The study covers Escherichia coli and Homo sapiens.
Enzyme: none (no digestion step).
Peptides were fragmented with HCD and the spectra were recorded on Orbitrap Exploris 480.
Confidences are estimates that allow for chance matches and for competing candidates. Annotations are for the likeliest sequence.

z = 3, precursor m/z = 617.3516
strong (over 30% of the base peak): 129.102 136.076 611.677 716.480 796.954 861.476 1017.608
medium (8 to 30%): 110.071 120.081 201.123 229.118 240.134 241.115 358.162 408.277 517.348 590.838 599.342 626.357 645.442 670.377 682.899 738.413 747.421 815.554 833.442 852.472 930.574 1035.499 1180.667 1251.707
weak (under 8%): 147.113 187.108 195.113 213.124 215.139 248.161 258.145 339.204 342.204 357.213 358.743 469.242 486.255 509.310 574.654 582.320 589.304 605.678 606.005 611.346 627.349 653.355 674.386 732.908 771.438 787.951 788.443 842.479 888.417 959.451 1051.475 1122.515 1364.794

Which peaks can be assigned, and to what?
{"147.113": "y1 +K", "248.161": "y2 +T", "517.348": "y4 +RL", "645.442": "y5 +K", "716.480": "y6 +A", "358.743": "y6(2+)", "815.554": "y7 +V", "408.277": "y7(2+)", "930.574": "y8 +D", "1017.608": "y9 +S", "509.310": "y9(2+)", "1180.667": "y10 +Y", "590.838": "y10(2+)", "1251.707": "y11 +A", "626.357": "y11(2+)", "1364.794": "y12 +I", "682.899": "y12(2+)", "747.421": "y13(2+) +E", "796.954": "y14(2+) +V", "861.476": "y15(2+) +E", "574.654": "y15(3+)", "258.145": "b2 +KE", "357.213": "b3 +V", "486.255": "b4 +E", "599.342": "b5 +I", "670.377": "b6 +A", "833.442": "b7 +Y", "1035.499": "b9 +SD", "852.472": "b15(2+)", "129.102": "y1-18", "674.386": "y12-17(2+)", "738.413": "y13-18(2+)", "787.951": "y14-18(2+)", "788.443": "y14-17(2+)", "240.134": "b2-18", "241.115": "b2-17", "339.204": "b3-18", "653.355": "b6-17", "611.346": "precursor-18(3+)", "611.677": "precursor-17(3+)", "201.123": "internal-EV-28", "215.139": "internal-LT", "229.118": "internal-EV", "342.204": "internal-VEI", "358.162": "internal-EVE", "136.076": "immonium Y"}

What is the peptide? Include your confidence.
1) KEVEIAYSDVAKRLTK (0.99)